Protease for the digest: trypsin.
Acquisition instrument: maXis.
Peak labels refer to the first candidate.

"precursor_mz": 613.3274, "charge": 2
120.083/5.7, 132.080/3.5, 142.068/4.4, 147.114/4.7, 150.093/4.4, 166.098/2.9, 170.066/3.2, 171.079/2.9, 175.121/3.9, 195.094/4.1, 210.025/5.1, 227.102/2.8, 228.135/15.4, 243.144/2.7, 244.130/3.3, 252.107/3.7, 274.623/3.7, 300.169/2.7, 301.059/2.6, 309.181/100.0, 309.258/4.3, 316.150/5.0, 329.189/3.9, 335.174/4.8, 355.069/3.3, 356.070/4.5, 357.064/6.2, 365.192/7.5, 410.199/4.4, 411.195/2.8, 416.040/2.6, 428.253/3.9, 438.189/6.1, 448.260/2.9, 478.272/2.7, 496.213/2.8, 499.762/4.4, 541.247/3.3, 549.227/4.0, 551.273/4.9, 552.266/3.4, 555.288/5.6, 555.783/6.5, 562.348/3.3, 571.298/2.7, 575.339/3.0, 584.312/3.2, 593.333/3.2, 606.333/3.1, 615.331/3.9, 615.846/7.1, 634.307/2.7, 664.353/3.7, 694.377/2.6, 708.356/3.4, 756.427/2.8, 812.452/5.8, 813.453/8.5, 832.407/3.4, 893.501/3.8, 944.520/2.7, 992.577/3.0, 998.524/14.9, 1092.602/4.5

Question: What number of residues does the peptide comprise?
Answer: 11 residues long.

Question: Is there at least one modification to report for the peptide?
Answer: No reportable modification.

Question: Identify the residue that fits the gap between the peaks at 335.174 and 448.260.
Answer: The spacing of 113.086 matches leucine or isoleucine (L/I), whose residue mass is 113.084.

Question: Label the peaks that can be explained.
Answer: y1 = 147.11; b2 = 228.14; y3 = 335.17; y4 = 448.26; y9 2+ = 499.76; y10-NH3 2+ = 555.29; y8 = 812.45; y9 = 998.52

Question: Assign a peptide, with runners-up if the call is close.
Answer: VQWGGHILGMK [secure, 99%]

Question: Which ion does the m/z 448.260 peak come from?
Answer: m/z: 448.260 | Ion: y4 | Description: the last 4 residues (LGMK), charge 1+

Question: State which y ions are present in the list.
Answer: y1, y3, y4, y8 and y9.

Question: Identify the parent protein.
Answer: 60S ribosomal protein L7a (CHLRE_12g529651v5, A0A2K3D4Q4), residues 161 to 171.

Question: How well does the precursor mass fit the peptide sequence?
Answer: Calculated m/z 613.3292 implies an error of -2.9 ppm.